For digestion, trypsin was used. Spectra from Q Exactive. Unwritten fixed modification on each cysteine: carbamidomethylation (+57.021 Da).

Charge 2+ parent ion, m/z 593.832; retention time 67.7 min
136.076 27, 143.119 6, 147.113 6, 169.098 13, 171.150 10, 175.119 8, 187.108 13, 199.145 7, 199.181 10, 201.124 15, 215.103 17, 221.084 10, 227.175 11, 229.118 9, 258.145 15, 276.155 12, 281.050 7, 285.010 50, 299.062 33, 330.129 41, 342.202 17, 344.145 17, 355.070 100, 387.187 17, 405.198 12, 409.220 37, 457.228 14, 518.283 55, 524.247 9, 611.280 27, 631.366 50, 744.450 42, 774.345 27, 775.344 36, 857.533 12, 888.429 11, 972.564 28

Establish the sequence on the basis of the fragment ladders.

The precursor's neutral mass is 1185.649 Da, given m/z 593.832 and charge 2+.

y ladder, starting at 19.018 for water plus a proton, read from the C-terminus:
y1 147.113: +128.095 = K
y2 276.155: +129.042 = E
y3 405.198: +129.043 = E
y4 518.283: +113.085 = L/I
y5 631.366: +113.083 = L/I
y6 744.450: +113.084 = L/I
y7 857.533: +113.083 = L/I
y8 972.564: +115.031 = D
Gap from the last y ion to MH+: 214.09 = a gap, perhaps D + V

b ladder (N-terminus first), start = proton (1.007):
b2 215.103: +214.096 = a gap, perhaps D + V
b3 330.129: +115.026 = D

Partial sequence: [214.096 Da]DLLLLEEK. L stands for leucine or isoleucine, which have the same mass.

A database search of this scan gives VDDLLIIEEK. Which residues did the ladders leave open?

- VD: calculated 214.095, observed 214.096
Its calculated mass is 1185.649 Da, and the precursor gives 1185.649.

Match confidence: 0.99
Peaks accounted for:
y4: 518.283
y5: 631.366
y6: 744.450
b3: 330.129
y8: 972.564
b2: 215.103
int DDL: 344.145
int DLL: 342.202
y3-H2O: 387.187
y2-H2O: 258.145
int DDLL: 457.228
a2: 187.108
y3: 405.198
y2: 276.155
y7: 857.533
y1: 147.113